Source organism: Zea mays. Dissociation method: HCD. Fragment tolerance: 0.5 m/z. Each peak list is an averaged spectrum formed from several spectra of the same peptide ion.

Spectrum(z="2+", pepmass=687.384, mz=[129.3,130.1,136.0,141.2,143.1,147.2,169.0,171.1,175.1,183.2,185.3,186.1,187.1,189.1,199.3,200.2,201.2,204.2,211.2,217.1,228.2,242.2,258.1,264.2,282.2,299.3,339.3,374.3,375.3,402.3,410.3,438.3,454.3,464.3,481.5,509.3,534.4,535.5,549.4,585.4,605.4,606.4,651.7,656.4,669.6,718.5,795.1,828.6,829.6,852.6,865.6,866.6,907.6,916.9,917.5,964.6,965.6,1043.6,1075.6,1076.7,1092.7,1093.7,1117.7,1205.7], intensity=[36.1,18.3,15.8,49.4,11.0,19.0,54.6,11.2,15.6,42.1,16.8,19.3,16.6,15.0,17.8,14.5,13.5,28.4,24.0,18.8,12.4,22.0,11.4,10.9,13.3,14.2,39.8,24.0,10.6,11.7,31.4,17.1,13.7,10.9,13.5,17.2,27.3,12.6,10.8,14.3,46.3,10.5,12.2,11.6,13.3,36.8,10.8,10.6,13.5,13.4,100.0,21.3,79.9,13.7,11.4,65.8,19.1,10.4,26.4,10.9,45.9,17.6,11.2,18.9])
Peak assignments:
y1 +K	147.2
y2 +G	204.2
y4 +GL	374.3
y5 +C(cam)	534.4
y6 +A	605.4
y7 +I	718.5
y8 +F	865.6
y9 +V	964.6
y10 +Q	1092.7
y11 +I	1205.7
b2 +AP	169.0
b3 +I	282.2
b4 +Q	410.3
b5 +V	509.3
b6 +F	656.4
y1-H2O	129.3
y2-H2O	186.1
y3-H2O	299.3
y10-NH3	1075.6
b3-H2O	264.2
a2	141.2
a5	481.5
y5 M+1	535.5
y6 M+1	606.4
y8 M+1	866.6
y9 M+1	965.6
y10-NH3 M+1	1076.7
y10 M+1	1093.7
Candidate: APIQVFIAC(cam)GLGK (confident, 99%)
Chemical formula: C63H104N16O16S | Theoretical neutral mass: 1372.7537 Da | Share of listed intensity explained: 56% | Bond coverage: 10 of 12 | Stretches of unproven order: A1-P2, G10-L11